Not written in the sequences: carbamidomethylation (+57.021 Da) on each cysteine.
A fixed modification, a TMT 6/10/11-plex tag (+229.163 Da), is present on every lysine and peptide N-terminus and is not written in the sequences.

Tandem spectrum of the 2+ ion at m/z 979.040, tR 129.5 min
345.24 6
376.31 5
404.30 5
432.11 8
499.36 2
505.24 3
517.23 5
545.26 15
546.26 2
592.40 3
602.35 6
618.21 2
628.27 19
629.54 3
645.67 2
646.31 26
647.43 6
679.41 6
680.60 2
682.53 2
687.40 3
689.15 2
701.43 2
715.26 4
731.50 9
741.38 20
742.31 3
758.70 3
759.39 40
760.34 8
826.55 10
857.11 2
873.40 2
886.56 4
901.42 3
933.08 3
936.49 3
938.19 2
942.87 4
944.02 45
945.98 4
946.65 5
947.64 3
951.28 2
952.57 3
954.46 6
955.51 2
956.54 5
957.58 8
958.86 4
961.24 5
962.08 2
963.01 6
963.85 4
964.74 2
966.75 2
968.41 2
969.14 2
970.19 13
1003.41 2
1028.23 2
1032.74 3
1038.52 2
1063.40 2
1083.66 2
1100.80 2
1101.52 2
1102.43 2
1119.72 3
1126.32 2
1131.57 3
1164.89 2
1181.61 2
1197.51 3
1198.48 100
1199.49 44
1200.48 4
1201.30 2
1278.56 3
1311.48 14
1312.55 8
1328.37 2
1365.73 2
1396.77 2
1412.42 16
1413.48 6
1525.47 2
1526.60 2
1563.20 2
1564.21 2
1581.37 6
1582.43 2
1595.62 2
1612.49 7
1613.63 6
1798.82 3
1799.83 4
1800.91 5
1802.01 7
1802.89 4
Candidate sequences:
1. DSLTLPFQFSSEK [very high]
Monoisotopic mass: 1956.0610 Da | Organism: Mus musculus | Observed mass: 1956.065 Da | Residues the ladder does not order: none
Ions assigned:
376.31: y1+
505.24: y2+
592.40: y3+
679.41: y4+
826.55: y5+
954.46: y6+
1101.52: y7+
1198.48: y8+
1311.48: y9+
1412.42: y10+
345.24: b1+
432.11: b2+
545.26: b3+
646.31: b4+
759.39: b5+
1003.41: b7+
1131.57: b8+
1278.56: b9+
1365.73: b10+
936.49: y6-H2O+
1083.66: y7-H2O+
628.27: b4-H2O+
741.38: b5-H2O+
404.30: a2+
517.23: a3+
731.50: a5+
970.19: precursor-H2O++
546.26: b3+ M+1
647.43: b4+ M+1
680.60: y4+ M+1
742.31: b5-H2O+ M+1
760.34: b5+ M+1
955.51: y6+ M+1
1199.49: y8+ M+1
1312.55: y9+ M+1
1413.48: y10+ M+1

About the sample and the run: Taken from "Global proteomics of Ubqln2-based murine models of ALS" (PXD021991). Species listed for the study: Homo sapiens and Mus musculus. Conditions of this sample: material: hippocampus; tmt channels: Ubqln2 knockout and wild type littermates mixed; method: TMT10-plex SPS-MS3, Orbitrap Fusion; fraction: 1. The peptides come from proteins digested with trypsin. How were the ions fragmented? By CID. Low-resolution MS/MS; allow 0.5 m/z on fragment masses.